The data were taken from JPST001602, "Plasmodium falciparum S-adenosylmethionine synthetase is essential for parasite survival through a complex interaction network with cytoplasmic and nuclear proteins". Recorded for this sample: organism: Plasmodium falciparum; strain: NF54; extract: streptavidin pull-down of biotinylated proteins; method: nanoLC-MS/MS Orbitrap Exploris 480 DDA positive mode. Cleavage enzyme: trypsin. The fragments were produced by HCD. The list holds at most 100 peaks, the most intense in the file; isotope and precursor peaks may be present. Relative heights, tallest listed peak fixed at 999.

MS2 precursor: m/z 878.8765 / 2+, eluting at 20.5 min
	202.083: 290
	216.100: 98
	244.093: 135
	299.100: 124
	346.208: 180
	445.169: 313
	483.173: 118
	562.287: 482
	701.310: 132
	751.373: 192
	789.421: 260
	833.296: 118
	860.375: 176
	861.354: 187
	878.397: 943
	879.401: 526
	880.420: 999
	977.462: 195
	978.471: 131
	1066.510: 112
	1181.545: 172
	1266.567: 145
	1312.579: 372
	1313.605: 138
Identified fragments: b2 202.083, internal NE-CO 216.100, internal NE 244.093, b3-NH3 299.100, y3 346.208, b4 445.169, y5 562.287, y7 789.421, y9 1066.510, y10 1181.545, y11 1312.579
Top candidate: NSNEMDNYNISEAQK
Certainty: secure
Chemical formula: C70H109N21O30S
Cleavages seen: 7 of 14
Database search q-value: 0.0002